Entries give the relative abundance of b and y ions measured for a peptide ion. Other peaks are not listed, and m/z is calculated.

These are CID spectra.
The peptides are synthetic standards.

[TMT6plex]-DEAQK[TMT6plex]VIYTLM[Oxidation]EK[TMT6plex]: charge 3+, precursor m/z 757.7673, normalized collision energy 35
345.197 0.13 b1+
376.276 0.20 y1+
474.240 0.11 b2+
505.318 0.15 y2+
515.278 0.01 y6++
515.800 0.28 b5++
545.277 0.03 b3+
565.335 0.40 b6++
571.820 0.01 y7++
621.877 1.00 b7++
652.354 0.14 y3+
673.335 0.03 b4+
703.408 0.77 b8++
765.438 0.04 y4+
799.983 0.03 y9++
810.474 0.31 b10++
864.013 0.02 y10++
866.485 0.13 y5+
883.992 0.07 b11++
899.531 0.12 y11++
948.513 0.13 b12++
964.052 0.10 y12++
1029.549 0.20 y6+
1030.593 0.15 b5+
1129.662 0.02 b6+
1142.633 0.07 y7+
1241.701 0.01 y8+
1242.746 0.04 b7+
1405.809 0.01 b8+

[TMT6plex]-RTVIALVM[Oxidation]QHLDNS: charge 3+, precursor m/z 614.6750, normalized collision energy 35
350.239 0.04 b4++
386.271 0.12 b1+
430.682 0.08 y7++
442.300 0.23 b6++
448.204 0.08 y4+
480.216 0.04 y8++
491.834 0.31 b7++
536.758 0.15 y9++
565.352 1.00 b8++
572.277 0.19 y10++
585.263 0.27 y5+
586.387 0.31 b3+
629.381 0.31 b9++
697.911 0.69 b10++
699.471 0.23 b4+
754.453 0.31 b11++
770.509 0.08 b5+
811.966 0.27 b12++
860.357 0.08 y7+
868.988 0.04 b13++
883.593 0.04 b6+
959.425 0.04 y8+
1072.509 0.08 y9+

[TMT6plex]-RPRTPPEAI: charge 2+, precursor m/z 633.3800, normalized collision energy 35
386.271 0.34 b1+
419.266 0.01 b5++
429.234 0.09 y4+
467.793 0.05 b6++
483.324 0.04 b2+
526.287 0.82 y5+
532.314 1.00 b7++
567.833 0.86 b8++
627.335 0.03 y6+
639.425 0.06 b3+
740.473 0.04 b4+
783.436 0.01 y7+
837.526 0.02 b5+
880.489 0.80 y8+

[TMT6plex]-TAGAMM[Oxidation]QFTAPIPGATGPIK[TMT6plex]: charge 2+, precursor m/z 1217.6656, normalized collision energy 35
376.276 0.06 y1+
402.255 0.01 b2+
459.276 0.02 b3+
530.314 0.05 b4+
586.413 0.07 y3+
643.434 0.13 y4+
661.354 0.08 b5+
744.482 0.14 y5+
808.389 0.03 b6+
815.519 0.04 y6+
872.540 0.10 y7+
936.448 0.06 b7+
953.012 0.01 y16++
969.593 1.00 y8+
1082.677 0.03 y9+
1083.516 0.11 b8+
1179.730 0.48 y10+
1184.564 0.15 b9+
1250.767 0.14 y11+
1255.601 0.26 b10+
1351.815 0.11 y12+
1352.654 0.09 b11+
1465.738 0.31 b12+
1498.883 0.07 y13+
1626.942 0.04 y14+
1690.849 0.02 b15+
1773.977 0.02 y15+
1791.897 0.02 b16+
1848.919 0.01 b17+